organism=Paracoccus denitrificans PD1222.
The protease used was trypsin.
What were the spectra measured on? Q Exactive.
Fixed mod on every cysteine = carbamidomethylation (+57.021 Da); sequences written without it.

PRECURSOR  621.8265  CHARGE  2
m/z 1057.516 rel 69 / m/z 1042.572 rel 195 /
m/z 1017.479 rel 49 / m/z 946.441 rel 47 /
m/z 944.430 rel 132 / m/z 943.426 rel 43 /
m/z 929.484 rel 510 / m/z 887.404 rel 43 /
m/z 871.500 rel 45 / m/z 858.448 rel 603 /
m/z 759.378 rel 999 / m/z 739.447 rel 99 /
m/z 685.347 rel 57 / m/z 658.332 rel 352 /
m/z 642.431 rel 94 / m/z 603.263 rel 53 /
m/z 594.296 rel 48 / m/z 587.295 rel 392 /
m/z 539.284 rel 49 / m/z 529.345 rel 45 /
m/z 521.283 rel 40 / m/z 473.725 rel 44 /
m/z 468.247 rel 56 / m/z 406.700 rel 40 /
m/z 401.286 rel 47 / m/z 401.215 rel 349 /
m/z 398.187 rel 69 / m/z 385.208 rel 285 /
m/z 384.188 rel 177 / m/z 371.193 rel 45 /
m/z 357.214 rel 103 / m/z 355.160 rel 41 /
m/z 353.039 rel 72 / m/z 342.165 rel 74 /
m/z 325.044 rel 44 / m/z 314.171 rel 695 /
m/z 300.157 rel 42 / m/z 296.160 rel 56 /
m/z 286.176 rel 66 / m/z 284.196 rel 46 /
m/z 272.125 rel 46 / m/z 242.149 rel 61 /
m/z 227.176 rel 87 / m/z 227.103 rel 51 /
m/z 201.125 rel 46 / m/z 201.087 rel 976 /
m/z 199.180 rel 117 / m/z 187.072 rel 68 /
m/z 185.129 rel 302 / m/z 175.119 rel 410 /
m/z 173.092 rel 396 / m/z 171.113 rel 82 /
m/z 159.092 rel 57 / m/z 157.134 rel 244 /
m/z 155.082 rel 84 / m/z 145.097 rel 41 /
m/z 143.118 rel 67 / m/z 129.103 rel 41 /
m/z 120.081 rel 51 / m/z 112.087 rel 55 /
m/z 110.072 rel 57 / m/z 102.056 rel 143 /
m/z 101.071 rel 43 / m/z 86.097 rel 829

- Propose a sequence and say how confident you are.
  AELAVTAWPER [confident]

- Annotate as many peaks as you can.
  86.097  immonium L/I
102.056  immonium E
112.087  immonium R-NH3
143.118  AV-CO internal
157.134  LA-CO internal
159.092  immonium W
171.113  AV internal
173.092  a2
175.119  y1
185.129  LA internal
201.087  b2
201.125  VT internal
227.103  PE internal
284.196  LAV internal
286.176  a3
296.160  b3-H2O
314.171  b3
357.214  a4
384.188  y3-NH3
385.208  b4
401.215  y3
587.295  y4
658.332  y5
759.378  y6
858.448  y7
929.484  y8
1042.572  y9